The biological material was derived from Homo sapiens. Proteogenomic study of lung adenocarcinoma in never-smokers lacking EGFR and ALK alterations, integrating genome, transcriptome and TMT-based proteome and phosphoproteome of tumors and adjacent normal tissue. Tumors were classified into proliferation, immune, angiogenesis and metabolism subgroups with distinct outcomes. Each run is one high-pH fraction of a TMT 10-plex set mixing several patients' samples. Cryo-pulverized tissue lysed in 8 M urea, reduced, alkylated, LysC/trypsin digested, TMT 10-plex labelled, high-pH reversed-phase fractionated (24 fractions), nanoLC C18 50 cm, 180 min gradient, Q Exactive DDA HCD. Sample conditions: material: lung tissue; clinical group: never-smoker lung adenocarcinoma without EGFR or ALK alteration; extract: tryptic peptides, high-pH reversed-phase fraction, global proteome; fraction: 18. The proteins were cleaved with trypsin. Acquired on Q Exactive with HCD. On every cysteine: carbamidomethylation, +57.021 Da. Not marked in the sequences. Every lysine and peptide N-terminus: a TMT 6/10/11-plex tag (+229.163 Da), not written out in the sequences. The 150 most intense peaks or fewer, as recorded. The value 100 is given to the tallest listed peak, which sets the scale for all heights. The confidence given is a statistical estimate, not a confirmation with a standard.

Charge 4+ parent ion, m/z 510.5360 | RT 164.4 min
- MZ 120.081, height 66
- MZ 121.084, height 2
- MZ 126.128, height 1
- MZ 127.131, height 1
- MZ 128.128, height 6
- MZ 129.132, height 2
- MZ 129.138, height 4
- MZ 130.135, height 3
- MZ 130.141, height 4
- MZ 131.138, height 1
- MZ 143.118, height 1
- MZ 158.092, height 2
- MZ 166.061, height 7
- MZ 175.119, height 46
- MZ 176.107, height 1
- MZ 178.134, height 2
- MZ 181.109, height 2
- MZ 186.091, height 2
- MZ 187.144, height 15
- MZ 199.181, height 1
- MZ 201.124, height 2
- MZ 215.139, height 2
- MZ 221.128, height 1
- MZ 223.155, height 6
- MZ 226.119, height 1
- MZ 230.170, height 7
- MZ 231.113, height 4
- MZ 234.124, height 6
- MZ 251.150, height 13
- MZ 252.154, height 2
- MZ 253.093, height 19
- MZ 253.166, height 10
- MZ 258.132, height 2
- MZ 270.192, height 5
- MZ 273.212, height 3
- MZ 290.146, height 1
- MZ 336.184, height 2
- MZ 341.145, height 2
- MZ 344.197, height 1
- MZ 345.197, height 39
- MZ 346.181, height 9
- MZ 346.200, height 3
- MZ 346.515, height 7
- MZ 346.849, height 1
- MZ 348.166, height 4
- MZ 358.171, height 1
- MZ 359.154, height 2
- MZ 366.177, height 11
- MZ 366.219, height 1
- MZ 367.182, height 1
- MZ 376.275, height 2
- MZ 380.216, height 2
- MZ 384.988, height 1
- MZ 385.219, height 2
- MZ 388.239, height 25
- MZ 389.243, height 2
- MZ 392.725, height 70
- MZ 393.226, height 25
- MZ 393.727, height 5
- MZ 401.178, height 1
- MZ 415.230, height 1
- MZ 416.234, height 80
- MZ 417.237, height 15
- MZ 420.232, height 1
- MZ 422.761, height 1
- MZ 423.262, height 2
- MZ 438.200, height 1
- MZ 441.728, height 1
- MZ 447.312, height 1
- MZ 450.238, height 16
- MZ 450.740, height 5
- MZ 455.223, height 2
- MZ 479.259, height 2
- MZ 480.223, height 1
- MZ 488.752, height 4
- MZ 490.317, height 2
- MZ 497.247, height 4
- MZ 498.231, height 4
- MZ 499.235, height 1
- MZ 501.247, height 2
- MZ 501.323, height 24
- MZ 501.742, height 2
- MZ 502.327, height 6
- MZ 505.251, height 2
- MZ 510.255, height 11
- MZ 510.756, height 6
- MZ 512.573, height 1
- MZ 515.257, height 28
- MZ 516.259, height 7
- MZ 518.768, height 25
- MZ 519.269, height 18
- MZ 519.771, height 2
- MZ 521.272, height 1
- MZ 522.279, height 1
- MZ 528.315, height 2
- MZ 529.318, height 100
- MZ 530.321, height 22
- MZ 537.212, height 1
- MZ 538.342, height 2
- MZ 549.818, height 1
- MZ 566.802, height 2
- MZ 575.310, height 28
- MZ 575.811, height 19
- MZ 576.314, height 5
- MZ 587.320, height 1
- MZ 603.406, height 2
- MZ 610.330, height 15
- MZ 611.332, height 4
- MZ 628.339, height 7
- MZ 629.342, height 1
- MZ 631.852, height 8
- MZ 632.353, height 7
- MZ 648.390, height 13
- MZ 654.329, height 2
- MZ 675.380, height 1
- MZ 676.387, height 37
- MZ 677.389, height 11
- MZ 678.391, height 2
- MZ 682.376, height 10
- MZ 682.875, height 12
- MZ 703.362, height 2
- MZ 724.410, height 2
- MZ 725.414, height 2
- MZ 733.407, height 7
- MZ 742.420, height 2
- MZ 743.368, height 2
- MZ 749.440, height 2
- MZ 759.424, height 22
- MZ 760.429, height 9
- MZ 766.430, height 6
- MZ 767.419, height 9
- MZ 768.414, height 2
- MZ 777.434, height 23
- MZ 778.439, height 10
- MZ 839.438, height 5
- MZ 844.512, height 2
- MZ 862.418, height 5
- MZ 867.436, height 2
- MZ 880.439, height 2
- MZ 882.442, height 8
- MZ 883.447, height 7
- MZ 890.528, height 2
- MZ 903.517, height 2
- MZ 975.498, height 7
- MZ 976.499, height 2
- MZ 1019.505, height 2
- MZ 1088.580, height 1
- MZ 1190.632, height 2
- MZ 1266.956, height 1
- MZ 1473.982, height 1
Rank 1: DALFTILHDLRPQDR
Certainty: 99%
Formula: C88[13C]4H148N25[15N]O26
Precursor mass error: -0.7 ppm
Matched intensity: 84%
Bonds covered: 13 of 14
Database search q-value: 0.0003
Source protein: Inter-alpha-trypsin inhibitor heavy chain H5 (ITIH5, Q86UX2)
Residues: 316-330
Taxon: Homo sapiens
Neutral mass: 2038.115 Da
Residues whose order the peaks leave open: P12-Q13
Ions assigned:
- 120.08: imm(F)
- 121.08: imm(F) 13C
- 126.13: reporter ion
- 127.13: reporter ion
- 128.13: reporter ion
- 129.13: reporter ion
- 129.14: reporter ion
- 130.14: reporter ion
- 130.14: reporter ion
- 131.14: reporter ion
- 158.09: y1-NH3
- 175.12: y1
- 187.14: internal TI-CO
- 215.14: internal TI
- 223.16: internal LH-CO
- 226.12: internal PQ
- 230.17: cleaved tag
- 251.15: internal LH
- 252.15: internal LH 13C
- 253.09: internal HD
- 258.13: y4++
- 270.19: internal LR
- 290.15: y2
- 336.18: y5++
- 341.15: internal PQD
- 345.20: b1
- 346.18: y8+++
- 346.20: b1 13C
- 346.52: y8+++ 13C
- 346.85: y8+++ 13C2
- 366.18: internal LHD
- 367.18: internal LHD 13C
- 385.22: internal DLR
- 388.24: a2
- 389.24: a2 13C
- 392.73: y6++
- 393.23: y6++ 13C
- 393.73: y6++ 13C2
- 401.18: y3-NH3
- 416.23: b2
- 417.24: b2 13C
- 441.73: y7-NH3++
- 450.24: y7++
- 450.74: y7++ 13C
- 479.26: internal ILHD
- 497.25: y4-H2O
- 498.23: y4-NH3
- 499.24: y4-NH3 13C
- 501.32: a3
- 502.33: a3 13C
- 515.26: y4
- 516.26: y4 13C
- 518.77: y8++
- 519.27: y8++ 13C
- 519.77: y8++ 13C2
- 522.28: internal HDLR
- 529.32: b3
- 530.32: b3 13C
- 566.80: y9-NH3++
- 575.31: y9++
- 575.81: y9++ 13C
- 576.31: y9++ 13C2
- 631.85: y10++
- 632.35: y10++ 13C
- 648.39: a4
- 654.33: y5-NH3
- 676.39: b4
- 677.39: b4 13C
- 678.39: b4 13C2
- 682.38: y11++
- 682.88: y11++ 13C
- 749.44: a5
- 759.42: b5-H2O
- 760.43: b5-H2O 13C
- 766.43: y6-H2O
- 767.42: y6-NH3
- 777.43: b5
- 778.44: b5 13C
- 882.44: y7-NH3
- 883.45: y7-NH3 13C
- 1019.51: y8-NH3